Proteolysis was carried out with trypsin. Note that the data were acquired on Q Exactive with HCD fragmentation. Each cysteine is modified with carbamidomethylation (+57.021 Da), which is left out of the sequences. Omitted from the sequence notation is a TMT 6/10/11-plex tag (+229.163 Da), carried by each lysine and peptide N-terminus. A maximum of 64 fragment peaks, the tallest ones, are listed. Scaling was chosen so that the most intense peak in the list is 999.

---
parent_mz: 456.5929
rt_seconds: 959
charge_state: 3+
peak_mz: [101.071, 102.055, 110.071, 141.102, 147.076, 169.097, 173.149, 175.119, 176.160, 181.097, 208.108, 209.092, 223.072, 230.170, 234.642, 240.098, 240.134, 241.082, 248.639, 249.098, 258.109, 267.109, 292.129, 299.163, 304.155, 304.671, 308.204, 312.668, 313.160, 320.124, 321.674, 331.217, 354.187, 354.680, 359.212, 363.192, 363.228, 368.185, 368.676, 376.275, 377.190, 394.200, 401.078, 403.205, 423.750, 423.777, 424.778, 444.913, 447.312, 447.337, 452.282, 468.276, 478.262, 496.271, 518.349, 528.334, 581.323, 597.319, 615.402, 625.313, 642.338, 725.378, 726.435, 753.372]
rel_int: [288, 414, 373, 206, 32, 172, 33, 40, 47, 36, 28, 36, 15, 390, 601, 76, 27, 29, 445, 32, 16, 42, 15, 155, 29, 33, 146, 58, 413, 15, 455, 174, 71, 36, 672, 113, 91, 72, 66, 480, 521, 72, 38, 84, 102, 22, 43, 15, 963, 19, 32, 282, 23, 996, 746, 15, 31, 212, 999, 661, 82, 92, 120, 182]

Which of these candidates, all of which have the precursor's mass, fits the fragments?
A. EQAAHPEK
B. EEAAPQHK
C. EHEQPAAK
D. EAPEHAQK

Option C. How many b and y ions match? 2 for A, 2 for B, 12 for C and 2 for D.

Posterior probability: 99%
Fragment ions: y4 615.402, b2 496.271, y2 447.312, y3 518.349, b1 359.212, b3 625.313, b4 2+ 377.190, y1 376.275, b2 2+ 248.639, immonium E 102.055, b3 2+ 313.160, cleaved tag 230.170, immonium H 110.071, immonium Q 101.071, a2 468.276, a3 597.319, int. PA-CO 141.102, b4 753.372, a1 331.217, int. PA 169.097, y4 2+ 308.204, y5-NH3 726.435, a4 725.378, int. EQ-H2O 240.098, b4-H2O 2+ 368.185, b4-NH3 2+ 368.676, int. HE 267.109, int. HE-H2O 249.098, b3-H2O 2+ 304.155, int. PAA 240.134, b2-H2O 478.262, int. EQ 258.109